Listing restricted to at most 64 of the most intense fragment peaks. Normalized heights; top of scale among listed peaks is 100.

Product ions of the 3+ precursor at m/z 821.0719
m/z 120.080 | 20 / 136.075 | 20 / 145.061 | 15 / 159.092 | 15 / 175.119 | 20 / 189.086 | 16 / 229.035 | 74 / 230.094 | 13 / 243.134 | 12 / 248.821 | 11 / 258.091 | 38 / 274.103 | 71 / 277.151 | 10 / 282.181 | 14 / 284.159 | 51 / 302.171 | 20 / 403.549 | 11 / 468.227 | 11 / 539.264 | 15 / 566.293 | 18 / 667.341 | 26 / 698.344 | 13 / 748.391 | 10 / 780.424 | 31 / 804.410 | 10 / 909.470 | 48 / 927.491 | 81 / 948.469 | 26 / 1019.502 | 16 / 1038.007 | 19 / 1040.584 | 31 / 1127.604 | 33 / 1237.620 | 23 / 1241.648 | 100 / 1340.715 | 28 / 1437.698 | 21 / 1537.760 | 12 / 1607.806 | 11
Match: SGEIPC(+57.02)PLAVEAFAAHLSYIC(+57.02)R, 0.90
Chemical formula: C109H169N29O32S2; Calculated monoisotopic mass: 2460.1930 Da; Intensity explained: 35%; Backbone bonds with an ion: 10 of 21; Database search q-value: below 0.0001; Organism: Homo sapiens; Order not fixed by the main ion series: S1-G2, P5-C6, P7-L8, A9-V10, E11-A12, F13-A14, H16-C21
Peaks accounted for:
mz,ion
120.080,imm(F)
136.075,imm(Y)
145.061,b2
175.119,y1
274.103,b3
282.181,int(PLA)
468.227,int(IPC(+57.02)P)
539.264,int(PC(+57.02)PLA)
804.410,y14++
909.470,y16++
948.469,y7
1019.502,y8
1038.007,y18++
1237.620,y10
1437.698,y12
1607.806,y14

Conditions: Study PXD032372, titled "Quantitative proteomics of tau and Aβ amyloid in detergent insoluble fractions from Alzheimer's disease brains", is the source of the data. The specimen is from Homo sapiens. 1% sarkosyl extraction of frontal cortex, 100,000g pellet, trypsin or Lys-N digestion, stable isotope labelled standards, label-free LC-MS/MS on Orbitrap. Recorded for this sample: material: frontal cortex; clinical group: Alzheimer's disease. The digest was prepared with trypsin. Precursors were fragmented using HCD; instrument: Orbitrap Eclipse.